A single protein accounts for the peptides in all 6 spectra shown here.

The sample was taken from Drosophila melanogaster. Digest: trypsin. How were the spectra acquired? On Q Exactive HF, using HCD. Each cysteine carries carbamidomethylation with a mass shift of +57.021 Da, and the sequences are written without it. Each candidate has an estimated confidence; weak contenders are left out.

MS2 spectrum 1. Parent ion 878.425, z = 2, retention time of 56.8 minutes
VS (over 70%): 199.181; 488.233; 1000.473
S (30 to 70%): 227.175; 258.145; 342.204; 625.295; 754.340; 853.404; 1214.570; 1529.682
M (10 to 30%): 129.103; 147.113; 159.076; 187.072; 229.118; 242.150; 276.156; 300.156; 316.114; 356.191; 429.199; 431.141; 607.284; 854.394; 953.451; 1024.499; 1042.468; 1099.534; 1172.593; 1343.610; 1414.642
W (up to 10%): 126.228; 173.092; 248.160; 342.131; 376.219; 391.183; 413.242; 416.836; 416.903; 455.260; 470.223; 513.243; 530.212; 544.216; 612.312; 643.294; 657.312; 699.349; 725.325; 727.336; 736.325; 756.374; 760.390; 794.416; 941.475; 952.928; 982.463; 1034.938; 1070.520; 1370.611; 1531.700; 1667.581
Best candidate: LLDAEDVFVEHPDEK
Posterior probability: 99%
Next best: -
Peak assignments: 147.11 = y1; 276.16 = y2; 391.18 = y3; 488.23 = y4; 625.30 = y5; 754.34 = y6; 853.40 = y7; 1000.47 = y8; 1099.53 = y9; 1214.57 = y10; 1343.61 = y11; 1414.64 = y12; 1529.68 = y13; 227.18 = b2; 342.20 = b3; 413.24 = b4; 657.31 = b6; 756.37 = b7; 129.10 = y1-H2O; 258.15 = y2-H2O; 470.22 = y4-H2O; 607.28 = y5-H2O; 736.33 = y6-H2O; 982.46 = y8-H2O; 199.18 = a2; 159.08 = int(DA-CO); 187.07 = int(DA); 229.12 = int(LD); 300.16 = int(LDA); 316.11 = int(DAE); 342.13 = int(PDE); 429.20 = int(LDAE); 431.14 = int(DAED); 513.24 = int(FVEH)

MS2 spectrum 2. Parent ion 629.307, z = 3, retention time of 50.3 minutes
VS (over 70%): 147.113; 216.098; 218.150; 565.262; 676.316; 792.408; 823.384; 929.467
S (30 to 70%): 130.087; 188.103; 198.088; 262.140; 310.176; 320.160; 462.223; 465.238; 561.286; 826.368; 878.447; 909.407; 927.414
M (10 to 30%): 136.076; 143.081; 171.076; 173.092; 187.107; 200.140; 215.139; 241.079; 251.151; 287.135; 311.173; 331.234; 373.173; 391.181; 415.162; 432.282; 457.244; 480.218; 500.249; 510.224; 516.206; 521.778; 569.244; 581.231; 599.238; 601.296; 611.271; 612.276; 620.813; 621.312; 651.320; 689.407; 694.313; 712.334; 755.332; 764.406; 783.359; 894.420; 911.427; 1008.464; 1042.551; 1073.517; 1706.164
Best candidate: TNAIHNLNNAFDVAEDK
Posterior probability: 99%
Next best: -
Peak assignments: 147.11 = y1; 262.14 = y2; 391.18 = y3; 462.22 = y4; 561.29 = y5; 676.32 = y6; 823.38 = y7; 894.42 = y8; 1008.46 = y9; 216.10 = b2; 287.14 = b3; 651.32 = b6; 764.41 = b7; 878.45 = b8; 130.09 = y1-NH3; 373.17 = y3-H2O; 198.09 = b2-H2O; 188.10 = a2; 251.15 = int(IH)

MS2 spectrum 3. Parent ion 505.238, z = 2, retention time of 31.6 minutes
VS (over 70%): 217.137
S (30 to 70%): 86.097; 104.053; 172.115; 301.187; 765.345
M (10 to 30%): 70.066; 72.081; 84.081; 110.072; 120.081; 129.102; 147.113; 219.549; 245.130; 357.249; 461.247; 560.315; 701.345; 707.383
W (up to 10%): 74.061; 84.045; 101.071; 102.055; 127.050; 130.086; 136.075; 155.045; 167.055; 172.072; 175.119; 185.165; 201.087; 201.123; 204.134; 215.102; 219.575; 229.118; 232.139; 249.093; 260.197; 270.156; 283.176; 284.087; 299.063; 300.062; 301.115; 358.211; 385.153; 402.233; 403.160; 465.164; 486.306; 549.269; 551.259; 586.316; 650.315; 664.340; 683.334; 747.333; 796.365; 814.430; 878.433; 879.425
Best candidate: MLDTM[Oxidation]TPGK
Posterior probability: 99%
Next best: -
Peak assignments: 147.11 = y1; 204.13 = y2; 301.19 = y3; 402.23 = y4; 549.27 = y5; 650.32 = y6; 765.35 = y7; 878.43 = y8; 245.13 = b2; 129.10 = y1-H2O; 130.09 = y1-NH3; 283.18 = y3-H2O; 586.32 = y6-CH4SO; 701.35 = y7-CH4SO; 747.33 = y7-H2O; 814.43 = y8-CH4SO; 217.14 = a2; 201.12 = int(LD-CO); 229.12 = int(LD); 403.16 = int(M[Oxidation]TPG); 465.16 = int(DTM[Oxidation]T); 70.07 = immonium P; 74.06 = immonium T; 84.08 = immonium K-NH3; 86.10 = immonium L/I; 104.05 = immonium M

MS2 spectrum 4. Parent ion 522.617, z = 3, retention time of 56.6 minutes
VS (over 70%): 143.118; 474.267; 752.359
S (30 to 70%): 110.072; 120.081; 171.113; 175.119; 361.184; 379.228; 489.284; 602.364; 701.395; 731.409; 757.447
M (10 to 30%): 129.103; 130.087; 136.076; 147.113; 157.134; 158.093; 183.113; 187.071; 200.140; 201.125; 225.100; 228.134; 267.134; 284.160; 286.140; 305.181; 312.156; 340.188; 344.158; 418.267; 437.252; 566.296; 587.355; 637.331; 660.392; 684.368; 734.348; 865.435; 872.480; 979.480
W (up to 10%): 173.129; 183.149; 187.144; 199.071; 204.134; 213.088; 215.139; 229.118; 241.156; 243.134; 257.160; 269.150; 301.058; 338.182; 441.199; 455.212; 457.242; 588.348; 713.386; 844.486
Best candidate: HSLVEADINILGER
Posterior probability: 99%
Next best: -
Peak assignments: 175.12 = y1; 361.18 = y3; 474.27 = y4; 587.36 = y5; 701.40 = y6; 225.10 = b2; 338.18 = b3; 437.25 = b4; 566.30 = b5; 637.33 = b6; 752.36 = b7; 865.44 = b8; 979.48 = b9; 158.09 = y1-NH3; 344.16 = y3-NH3; 457.24 = y4-NH3; 684.37 = y6-NH3; 734.35 = b7-H2O; 143.12 = int(LG-CO); 171.11 = int(LG); 173.13 = int(SL-CO); 183.11 = int(SL-H2O); 187.07 = int(AD); 200.14 = int(IN-CO); 201.13 = int(SL); 228.13 = int(IN); 229.12 = int(VE); 110.07 = immonium H

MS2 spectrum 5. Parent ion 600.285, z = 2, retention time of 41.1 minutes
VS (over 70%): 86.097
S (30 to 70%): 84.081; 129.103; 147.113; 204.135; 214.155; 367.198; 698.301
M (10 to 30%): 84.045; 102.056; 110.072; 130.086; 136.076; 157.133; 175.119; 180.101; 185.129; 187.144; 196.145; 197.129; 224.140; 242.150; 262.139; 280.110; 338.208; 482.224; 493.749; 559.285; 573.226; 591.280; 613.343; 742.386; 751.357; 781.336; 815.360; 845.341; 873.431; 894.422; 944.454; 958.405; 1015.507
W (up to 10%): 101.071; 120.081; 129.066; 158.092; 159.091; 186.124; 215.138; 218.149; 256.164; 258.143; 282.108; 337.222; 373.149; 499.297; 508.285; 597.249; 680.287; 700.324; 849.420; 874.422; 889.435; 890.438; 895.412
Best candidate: QLLM[Oxidation]TDDYGK
Posterior probability: 99%
Next best: -
Peak assignments: 147.11 = y1; 204.14 = y2; 367.20 = y3; 482.22 = y4; 597.25 = y5; 698.30 = y6; 845.34 = y7; 242.15 = b2; 129.10 = y1-H2O; 130.09 = y1-NH3; 186.12 = y2-H2O; 680.29 = y6-H2O; 781.34 = y7-CH4SO; 894.42 = y8-CH4SO; 224.14 = b2-H2O; 337.22 = b3-H2O; 338.21 = b3-NH3; 815.36 = b7-H2O; 101.07 = a1; 214.16 = a2; 591.28 = parent-H2O^2; 84.05 = immonium Q-NH3; 84.08 = immonium K-NH3; 86.10 = immonium L/I; 136.08 = immonium Y

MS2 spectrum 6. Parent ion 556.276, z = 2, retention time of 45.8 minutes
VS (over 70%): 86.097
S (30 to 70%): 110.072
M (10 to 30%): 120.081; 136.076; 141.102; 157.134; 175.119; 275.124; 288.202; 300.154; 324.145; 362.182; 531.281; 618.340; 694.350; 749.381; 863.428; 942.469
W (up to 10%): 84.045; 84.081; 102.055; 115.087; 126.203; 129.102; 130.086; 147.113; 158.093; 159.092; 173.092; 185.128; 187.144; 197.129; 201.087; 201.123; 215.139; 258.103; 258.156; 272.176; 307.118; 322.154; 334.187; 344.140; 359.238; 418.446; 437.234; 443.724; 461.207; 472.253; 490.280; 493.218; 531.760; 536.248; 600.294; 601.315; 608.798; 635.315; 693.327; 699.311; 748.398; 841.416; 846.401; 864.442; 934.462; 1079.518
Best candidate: IADLYVDM[Oxidation]R
Posterior probability: 99%
Next best: -
Peak assignments: 175.12 = y1; 322.15 = y2; 536.25 = y4; 699.31 = y5; 185.13 = b2; 300.15 = b3; 158.09 = y1-NH3; 258.16 = y2-CH4SO; 472.25 = y4-CH4SO; 635.32 = y5-CH4SO; 748.40 = y6-CH4SO; 863.43 = y7-CH4SO; 934.46 = y8-CH4SO; 157.13 = a2; 86.10 = immonium L/I; 136.08 = immonium Y

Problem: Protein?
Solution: Spectrin beta chain (beta-Spec, Q00963).